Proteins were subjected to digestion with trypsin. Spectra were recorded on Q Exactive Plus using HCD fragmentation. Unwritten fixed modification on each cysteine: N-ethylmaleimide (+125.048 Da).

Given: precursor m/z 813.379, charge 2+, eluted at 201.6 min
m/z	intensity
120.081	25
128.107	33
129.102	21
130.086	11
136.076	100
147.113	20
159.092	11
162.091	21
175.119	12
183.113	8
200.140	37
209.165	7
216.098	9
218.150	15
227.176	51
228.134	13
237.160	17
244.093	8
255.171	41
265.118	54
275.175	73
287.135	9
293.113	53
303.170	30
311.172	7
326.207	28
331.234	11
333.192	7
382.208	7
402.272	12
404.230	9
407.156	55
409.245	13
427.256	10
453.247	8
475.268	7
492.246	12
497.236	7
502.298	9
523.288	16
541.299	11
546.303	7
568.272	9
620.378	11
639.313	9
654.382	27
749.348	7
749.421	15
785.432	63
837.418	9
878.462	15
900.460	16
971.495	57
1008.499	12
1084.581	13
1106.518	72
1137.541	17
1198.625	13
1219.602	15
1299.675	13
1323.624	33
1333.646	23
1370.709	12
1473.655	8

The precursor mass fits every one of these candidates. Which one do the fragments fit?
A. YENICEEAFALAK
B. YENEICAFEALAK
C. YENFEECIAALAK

YENICEEAFALAK, choice A.

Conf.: 99%
Peak annotations: 136.076: Imm-Y | 1106.518: y9 | 407.156: b3 | 265.118: a2 | 293.113: b2 | 200.140: y2-18 | 120.081: Imm-F | 1333.646: y11 | 129.102: y1-18 | 147.113: y1 | 1219.602: y10 | 749.421: y7 | 878.462: y8 | 218.150: y2 | 402.272: y4 | 620.378: y6 | 130.086: y1-17 | 331.234: y3